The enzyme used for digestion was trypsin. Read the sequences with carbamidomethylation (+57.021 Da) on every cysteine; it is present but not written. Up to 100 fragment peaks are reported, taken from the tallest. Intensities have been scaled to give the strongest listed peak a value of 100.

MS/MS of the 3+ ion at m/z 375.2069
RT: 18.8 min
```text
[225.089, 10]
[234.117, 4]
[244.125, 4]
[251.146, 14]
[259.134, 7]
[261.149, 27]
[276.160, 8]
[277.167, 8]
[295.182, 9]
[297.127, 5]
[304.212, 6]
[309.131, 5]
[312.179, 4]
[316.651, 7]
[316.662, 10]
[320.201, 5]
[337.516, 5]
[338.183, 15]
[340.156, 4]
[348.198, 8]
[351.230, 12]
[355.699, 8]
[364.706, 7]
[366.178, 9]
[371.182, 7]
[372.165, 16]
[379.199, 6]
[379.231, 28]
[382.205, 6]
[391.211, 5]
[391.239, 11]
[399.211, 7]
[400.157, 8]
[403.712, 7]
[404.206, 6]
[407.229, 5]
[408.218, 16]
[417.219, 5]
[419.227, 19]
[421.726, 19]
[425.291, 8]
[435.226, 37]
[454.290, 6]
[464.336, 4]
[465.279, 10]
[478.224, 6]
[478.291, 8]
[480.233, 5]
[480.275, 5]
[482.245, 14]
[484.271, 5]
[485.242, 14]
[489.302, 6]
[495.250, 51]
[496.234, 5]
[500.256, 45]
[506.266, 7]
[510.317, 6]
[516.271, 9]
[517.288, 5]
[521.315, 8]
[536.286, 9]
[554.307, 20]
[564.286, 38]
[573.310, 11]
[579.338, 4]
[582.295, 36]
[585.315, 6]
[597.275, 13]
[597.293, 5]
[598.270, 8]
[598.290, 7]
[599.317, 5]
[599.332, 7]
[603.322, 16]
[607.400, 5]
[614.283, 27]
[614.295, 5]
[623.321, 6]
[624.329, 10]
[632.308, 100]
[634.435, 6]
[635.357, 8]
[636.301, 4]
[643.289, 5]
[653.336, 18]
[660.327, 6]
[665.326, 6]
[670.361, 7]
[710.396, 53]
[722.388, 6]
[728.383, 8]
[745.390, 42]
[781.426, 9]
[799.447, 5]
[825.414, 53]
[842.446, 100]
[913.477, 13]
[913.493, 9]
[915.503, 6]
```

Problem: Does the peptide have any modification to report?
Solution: No, none.

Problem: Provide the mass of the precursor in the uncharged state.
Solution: 1122.599 Da, where the mass equals 3 times (m/z − 1.00728).

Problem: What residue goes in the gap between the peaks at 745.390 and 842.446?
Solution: Delta = 97.056; match: proline (P) (residue mass 97.053).

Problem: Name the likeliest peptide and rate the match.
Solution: IPAPIHSFKN - very likely, 90%

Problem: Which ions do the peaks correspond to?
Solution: y2-NH3 (244.125); y2 (261.149); y5++ (316.662); y9+++ (337.516); internal PIH (348.198); internal HSF (372.165); b4 (379.231); y3 (408.218); y7++ (421.726); y4-NH3 (478.224); y4 (495.250); internal HSFK (500.256); internal PIHSF (582.295); internal PAPIHS (603.322); y5-H2O (614.295); y5 (632.308); internal PIHSFK (710.396); y6 (745.390); y7-NH3 (825.414); y7 (842.446); y8 (913.493)